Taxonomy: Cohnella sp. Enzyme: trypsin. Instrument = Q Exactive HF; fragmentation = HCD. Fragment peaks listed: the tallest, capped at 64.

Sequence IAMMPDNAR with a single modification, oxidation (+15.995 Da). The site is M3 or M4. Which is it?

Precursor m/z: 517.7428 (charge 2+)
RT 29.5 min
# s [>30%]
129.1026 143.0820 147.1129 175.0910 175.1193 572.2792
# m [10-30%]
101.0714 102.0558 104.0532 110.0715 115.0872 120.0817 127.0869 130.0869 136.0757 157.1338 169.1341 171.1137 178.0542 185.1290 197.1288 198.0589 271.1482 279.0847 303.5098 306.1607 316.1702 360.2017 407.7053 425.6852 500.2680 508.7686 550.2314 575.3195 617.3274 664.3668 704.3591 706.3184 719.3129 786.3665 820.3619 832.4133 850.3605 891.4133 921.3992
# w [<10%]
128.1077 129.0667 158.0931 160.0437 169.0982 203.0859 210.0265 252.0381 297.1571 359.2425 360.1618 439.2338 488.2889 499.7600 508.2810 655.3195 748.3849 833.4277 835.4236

The modification must be on M4, not on M3, to fit b(3) at 316.1702, y(6) 2+ at 360.1618 and y(6) at 719.3129. Modified at M4: IAMM[+15.9949]PDNAR.

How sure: 99%
Ion assignments: 104.0532: imm M | 157.1338: a(2) | 158.0931: y(1)-NH3 | 175.1193: y(1) | 185.1290: b(2) | 316.1702: b(3) | 360.1618: y(6) 2+ | 360.2017: y(3) | 425.6852: y(7) 2+ | 572.2792: y(5) | 655.3195: y(6)-CH4SO | 719.3129: y(6) | 850.3605: y(7) | 921.3992: y(8)